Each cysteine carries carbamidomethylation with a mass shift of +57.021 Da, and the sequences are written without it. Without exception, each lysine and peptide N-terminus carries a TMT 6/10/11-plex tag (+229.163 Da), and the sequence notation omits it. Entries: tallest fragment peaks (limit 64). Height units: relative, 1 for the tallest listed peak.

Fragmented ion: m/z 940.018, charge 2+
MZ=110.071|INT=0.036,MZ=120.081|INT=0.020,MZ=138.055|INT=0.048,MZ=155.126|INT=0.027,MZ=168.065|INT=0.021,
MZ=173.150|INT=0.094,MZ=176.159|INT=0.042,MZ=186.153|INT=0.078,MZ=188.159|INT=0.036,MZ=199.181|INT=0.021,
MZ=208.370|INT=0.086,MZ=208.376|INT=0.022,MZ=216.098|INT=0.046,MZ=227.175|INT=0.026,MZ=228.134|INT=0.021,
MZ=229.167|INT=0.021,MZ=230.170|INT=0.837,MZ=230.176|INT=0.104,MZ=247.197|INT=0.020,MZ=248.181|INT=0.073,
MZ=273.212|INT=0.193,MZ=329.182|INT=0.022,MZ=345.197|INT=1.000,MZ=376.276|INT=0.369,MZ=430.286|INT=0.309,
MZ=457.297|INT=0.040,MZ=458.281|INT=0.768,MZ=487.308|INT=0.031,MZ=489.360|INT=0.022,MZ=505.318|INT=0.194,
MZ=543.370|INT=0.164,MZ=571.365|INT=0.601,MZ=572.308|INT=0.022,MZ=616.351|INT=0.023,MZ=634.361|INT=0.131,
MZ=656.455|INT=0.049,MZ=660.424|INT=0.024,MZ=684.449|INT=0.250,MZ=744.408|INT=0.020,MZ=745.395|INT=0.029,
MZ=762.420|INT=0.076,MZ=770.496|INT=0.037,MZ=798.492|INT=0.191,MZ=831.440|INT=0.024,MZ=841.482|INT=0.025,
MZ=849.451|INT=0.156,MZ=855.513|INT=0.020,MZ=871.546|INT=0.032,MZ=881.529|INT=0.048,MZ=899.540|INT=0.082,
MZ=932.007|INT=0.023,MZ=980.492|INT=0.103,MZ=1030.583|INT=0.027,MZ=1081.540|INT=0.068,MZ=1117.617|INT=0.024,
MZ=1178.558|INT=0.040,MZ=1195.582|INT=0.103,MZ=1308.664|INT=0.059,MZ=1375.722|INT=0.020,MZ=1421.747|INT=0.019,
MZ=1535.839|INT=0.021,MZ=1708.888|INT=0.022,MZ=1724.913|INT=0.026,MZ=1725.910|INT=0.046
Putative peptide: DLLLNTMSQEEK
Posterior probability: 0.99
Competing matches: nothing close
Elemental formula: C75[13C]8H141N17[15N]2O27S; Monoisotopic mass: 1878.0174 Da; Backbone bonds with an ion: 11 of 11; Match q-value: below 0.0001; Protein match: DNA-dependent protein kinase catalytic subunit (PRKDC, P78527); Species: Homo sapiens; Precursor neutral mass: 1878.021 Da; Residues whose order the peaks leave open: none
Interpreted peaks:
mz,ion
199.18,int. LL-28
216.10,int. NT
227.18,int. LL
228.13,int. LN
230.17,intact tag
329.18,int. LNT
345.20,b1
376.28,y1
430.29,a2
458.28,b2
487.31,y2-18
505.32,y2
543.37,a3
571.37,b3
616.35,y3-18
634.36,y3
656.46,a4
684.45,b4
744.41,y4-18
745.40,y4-17
762.42,y4
770.50,a5
798.49,b5
831.44,y5-18
849.45,y5
871.55,a6
881.53,b6-18
899.54,b6
980.49,y6
1030.58,b7
1081.54,y7
1117.62,b8
1178.56,y8-17
1195.58,y8
1308.66,y9
1421.75,y10

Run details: The sample under study is from Homo sapiens. Proteins were proteolysed with trypsin. The spectra come from Q Exactive HF, and fragmentation was by HCD.